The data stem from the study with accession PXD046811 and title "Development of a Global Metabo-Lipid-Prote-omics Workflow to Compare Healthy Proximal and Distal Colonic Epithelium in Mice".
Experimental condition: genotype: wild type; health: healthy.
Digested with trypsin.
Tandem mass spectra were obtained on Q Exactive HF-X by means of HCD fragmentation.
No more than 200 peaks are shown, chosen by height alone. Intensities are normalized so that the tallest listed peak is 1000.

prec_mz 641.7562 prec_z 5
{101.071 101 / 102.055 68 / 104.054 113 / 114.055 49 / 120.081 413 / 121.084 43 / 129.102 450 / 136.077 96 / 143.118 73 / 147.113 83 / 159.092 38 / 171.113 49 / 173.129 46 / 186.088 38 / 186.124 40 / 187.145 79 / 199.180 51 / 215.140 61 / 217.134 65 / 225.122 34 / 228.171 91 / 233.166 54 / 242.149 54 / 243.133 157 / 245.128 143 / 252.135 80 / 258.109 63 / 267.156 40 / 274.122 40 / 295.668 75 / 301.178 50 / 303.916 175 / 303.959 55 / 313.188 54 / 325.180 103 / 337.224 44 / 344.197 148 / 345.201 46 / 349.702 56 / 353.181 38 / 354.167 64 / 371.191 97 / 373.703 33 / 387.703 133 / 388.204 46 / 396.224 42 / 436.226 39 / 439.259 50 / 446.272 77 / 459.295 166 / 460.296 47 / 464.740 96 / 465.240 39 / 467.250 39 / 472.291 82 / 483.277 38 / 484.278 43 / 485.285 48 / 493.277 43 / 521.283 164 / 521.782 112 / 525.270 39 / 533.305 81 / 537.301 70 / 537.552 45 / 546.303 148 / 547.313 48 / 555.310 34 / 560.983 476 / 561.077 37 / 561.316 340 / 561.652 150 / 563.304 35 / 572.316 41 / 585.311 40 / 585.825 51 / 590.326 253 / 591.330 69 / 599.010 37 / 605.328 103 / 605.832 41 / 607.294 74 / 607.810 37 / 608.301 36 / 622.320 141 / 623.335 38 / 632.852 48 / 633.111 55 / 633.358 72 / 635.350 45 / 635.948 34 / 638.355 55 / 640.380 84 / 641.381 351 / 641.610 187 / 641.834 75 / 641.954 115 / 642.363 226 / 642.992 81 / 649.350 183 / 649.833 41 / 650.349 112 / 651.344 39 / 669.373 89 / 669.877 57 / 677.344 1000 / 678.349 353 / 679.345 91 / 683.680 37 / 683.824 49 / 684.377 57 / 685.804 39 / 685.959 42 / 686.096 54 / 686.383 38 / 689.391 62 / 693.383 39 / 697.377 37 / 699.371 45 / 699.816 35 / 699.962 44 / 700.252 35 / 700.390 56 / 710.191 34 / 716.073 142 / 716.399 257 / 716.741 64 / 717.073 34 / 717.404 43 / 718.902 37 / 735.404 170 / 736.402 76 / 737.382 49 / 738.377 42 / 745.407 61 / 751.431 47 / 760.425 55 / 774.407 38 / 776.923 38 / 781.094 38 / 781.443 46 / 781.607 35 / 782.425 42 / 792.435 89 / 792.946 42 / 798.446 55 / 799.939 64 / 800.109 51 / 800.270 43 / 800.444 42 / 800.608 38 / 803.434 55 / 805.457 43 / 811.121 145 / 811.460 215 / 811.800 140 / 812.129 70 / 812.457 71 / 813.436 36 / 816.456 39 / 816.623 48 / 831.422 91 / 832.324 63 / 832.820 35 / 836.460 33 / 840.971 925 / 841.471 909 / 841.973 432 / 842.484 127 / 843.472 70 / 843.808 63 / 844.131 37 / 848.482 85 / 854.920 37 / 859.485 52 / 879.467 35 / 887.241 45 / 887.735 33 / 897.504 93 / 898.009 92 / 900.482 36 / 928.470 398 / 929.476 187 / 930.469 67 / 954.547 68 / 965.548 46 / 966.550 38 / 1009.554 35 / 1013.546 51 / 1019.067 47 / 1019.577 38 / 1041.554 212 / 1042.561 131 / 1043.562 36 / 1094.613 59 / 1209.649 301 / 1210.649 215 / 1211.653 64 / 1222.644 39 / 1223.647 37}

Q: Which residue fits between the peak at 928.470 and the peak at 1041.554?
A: The step is 113.084; leucine or isoleucine (L/I) has residue mass 113.084 and matches it.

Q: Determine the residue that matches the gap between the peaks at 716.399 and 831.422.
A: A residue mass of 115.027, that of aspartate (D), matches the observed gap of 115.023.

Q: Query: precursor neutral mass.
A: The calculation (m/z − 1.00728) × 5 returns 3203.745 Da.

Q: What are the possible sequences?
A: LREFMPPGLQELIPFVKPAPIDQEPSKK
Match confidence: very strong
Close rivals: n/a

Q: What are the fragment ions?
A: 677.344 b(5)+; 840.971 y(15)++; 841.471 y(15)++ isotope; 560.983 y(15)+++; 129.102 y(1)-H2O+; 841.973 y(15)++ 2nd isotope; 120.081 F immonium; 928.470 b(8)+; 678.349 b(5)+ isotope; 561.316 y(15)+++ isotope; 1209.649 y(11)+; 716.399 y(6)+; 811.460 y(22)+++ isotope; 1210.649 y(11)+ isotope; 1041.554 b(9)+; 929.476 b(8)+ isotope; 649.350 a(5)+; 459.295 y(4)+; 521.283 b(9)++; 243.133 internal EL; 561.652 y(15)+++ 2nd isotope; 546.303 b(4)+; 344.197 internal PFV; 811.121 y(22)+++; 245.128 internal PF; 622.320 internal PPGLQE; 811.800 y(22)+++ 2nd isotope; 387.703 b(6)++; 1042.561 b(9)+ isotope; 104.054 M immonium; 650.349 a(5)+ isotope; 521.782 b(9)++ isotope; 605.328 y(11)++; 101.071 Q immonium; 371.191 internal LQE; 464.740 b(8)++; 897.504 y(16)++; 898.009 y(16)++ isotope; 228.171 internal VK; 831.422 y(7)+; 669.373 y(12)++; 792.435 y(14)++; 640.380 internal PFVKPA; 147.113 y(1)+; 472.291 internal PFVK; 252.135 internal PPG; 143.118 internal GL-CO; 812.129 y(22)+++ 3rd isotope; 843.472 y(23)+++; 102.055 E immonium; 217.134 internal PF-CO; 1211.653 y(11)+ 2nd isotope; 258.109 internal QE; 843.808 y(23)+++ isotope; 215.140 internal EL-CO; 669.877 y(12)++ isotope; 638.355 p-NH3^5; 242.149 internal LQ; 313.188 internal PSK; 171.113 internal GL; 460.296 y(4)+ isotope; 388.204 b(6)++ isotope; 345.201 internal PFV isotope; 699.371 y(6)-NH3+; 121.084 F immonium isotope; 484.278 internal LQEL; 493.277 internal PPGLQ; 717.404 y(6)+ isotope; 396.224 internal PGLQ; 605.832 y(11)++ isotope; 649.833 b(11)++; 585.311 b(10)++; 436.226 b(7)++; 525.270 internal PGLQE; 465.240 b(8)++ isotope; 353.181 internal LQE-H2O; 774.407 b(6)+; 718.902 y(13)++; 697.377 b(12)-H2O++; 1043.562 b(9)+ 2nd isotope; 900.482 a(8)+; 225.122 internal EL-H2O

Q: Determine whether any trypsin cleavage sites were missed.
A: 2, on the C-terminal side of R2 and K27.

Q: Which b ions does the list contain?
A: b4, b5, b6, b7, b8, b9, b10 and b11.

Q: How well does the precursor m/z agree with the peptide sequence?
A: By calculation the m/z is 641.7556, which means an error of +0.9 ppm.

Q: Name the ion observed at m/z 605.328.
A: The annotation at m/z 605.328 is y(11)++, which stands for the last 11 residues (PAPIDQEPSKK), charge 2+.